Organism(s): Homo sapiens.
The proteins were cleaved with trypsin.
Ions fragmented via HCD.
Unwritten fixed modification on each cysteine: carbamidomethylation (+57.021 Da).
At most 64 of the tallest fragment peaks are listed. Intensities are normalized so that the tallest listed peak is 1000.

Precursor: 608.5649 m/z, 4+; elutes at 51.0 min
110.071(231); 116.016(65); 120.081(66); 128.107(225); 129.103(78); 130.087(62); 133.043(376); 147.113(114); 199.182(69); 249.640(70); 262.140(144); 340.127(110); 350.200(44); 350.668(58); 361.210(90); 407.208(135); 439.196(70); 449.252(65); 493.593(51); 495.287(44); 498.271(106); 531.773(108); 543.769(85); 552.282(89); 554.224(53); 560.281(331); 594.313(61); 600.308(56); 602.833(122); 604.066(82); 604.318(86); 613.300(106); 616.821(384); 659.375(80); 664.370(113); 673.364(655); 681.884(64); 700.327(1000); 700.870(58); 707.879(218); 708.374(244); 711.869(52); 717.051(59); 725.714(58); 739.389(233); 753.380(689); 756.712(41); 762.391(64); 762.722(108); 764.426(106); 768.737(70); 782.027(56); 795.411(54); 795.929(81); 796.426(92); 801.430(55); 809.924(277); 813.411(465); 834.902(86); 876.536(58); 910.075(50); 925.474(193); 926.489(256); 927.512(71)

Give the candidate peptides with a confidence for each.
{"[Acetyl]-ELERGVAGAHGLLCLLSDHVDK": "firm"}

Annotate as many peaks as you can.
[(110.071, "imm H"), (129.103, "y1-H2O"), (130.087, "y1-NH3"), (133.043, "imm C(cam)"), (147.113, "y1"), (249.640, "y4++"), (262.140, "y2"), (340.127, "int. SDH"), (350.668, "y6++"), (361.210, "y3"), (407.208, "y7++"), (439.196, "int. SDHV"), (449.252, "b13+++"), (498.271, "y4"), (531.773, "b10++"), (543.769, "y9++"), (552.282, "b4-H2O"), (560.281, "b11++"), (600.308, "y10++"), (604.066, "prec-H2O++++"), (604.318, "prec-NH3++++"), (613.300, "y5"), (616.821, "b12++"), (664.370, "b13-H2O++"), (673.364, "b13++"), (700.327, "y6"), (708.374, "b6-H2O"), (753.380, "b14++"), (762.391, "b21+++"), (762.722, "b21+++ M+1"), (795.411, "y7-H2O"), (809.924, "b15++"), (813.411, "y7"), (925.474, "b9"), (926.489, "y8")]

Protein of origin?
Glyoxylate reductase/hydroxypyruvate reductase (GRHPR, Q9UBQ7), residues 44 to 65.

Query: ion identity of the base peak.
Ion y6 is the peak at m/z 700.327: the last 6 residues (SDHVDK), charge 1+.